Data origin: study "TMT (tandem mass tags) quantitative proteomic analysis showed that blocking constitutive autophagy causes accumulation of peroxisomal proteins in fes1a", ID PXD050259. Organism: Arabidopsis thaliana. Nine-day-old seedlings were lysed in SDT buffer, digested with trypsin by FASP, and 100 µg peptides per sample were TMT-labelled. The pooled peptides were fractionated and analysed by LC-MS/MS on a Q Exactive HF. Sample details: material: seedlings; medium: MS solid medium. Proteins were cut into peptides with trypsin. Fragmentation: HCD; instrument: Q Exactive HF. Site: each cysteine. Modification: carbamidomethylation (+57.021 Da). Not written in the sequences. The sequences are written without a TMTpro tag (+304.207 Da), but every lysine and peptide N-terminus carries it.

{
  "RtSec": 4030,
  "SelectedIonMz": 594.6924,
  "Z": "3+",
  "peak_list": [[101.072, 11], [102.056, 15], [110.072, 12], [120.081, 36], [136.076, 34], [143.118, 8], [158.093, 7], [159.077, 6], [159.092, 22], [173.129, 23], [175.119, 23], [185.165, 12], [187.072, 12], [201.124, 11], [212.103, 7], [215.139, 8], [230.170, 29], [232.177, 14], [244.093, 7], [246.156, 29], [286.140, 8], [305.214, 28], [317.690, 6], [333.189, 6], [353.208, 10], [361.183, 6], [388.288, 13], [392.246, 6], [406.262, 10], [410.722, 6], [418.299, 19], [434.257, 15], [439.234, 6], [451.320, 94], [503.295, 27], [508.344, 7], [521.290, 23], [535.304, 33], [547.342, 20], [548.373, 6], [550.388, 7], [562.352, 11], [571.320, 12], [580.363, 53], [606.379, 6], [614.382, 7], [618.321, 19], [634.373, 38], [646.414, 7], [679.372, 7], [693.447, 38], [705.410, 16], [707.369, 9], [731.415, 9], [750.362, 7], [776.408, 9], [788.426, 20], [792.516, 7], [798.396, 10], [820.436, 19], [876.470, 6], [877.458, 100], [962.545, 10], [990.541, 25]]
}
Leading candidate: TEVADGLVLEK
ID confidence: very likely, 90%
PTMs: only the fixed ones
Molecular formula: C67[13C]14H138N14[15N]4O25
Error: +6.8 ppm
Bonds covered: 10 of 10
Order not fixed by the main ion series: none
Peak identities: {"102.056": "immonium E", "244.093": "ADG internal", "286.140": "VAD internal", "305.214": "whole tag", "406.262": "b1", "451.320": "y1", "535.304": "b2", "562.352": "y2-H2O", "580.363": "y2", "606.379": "a3", "634.373": "b3", "693.447": "y3", "705.410": "b4", "792.516": "y4", "820.436": "b5", "877.458": "b6", "962.545": "a7", "990.541": "b7"}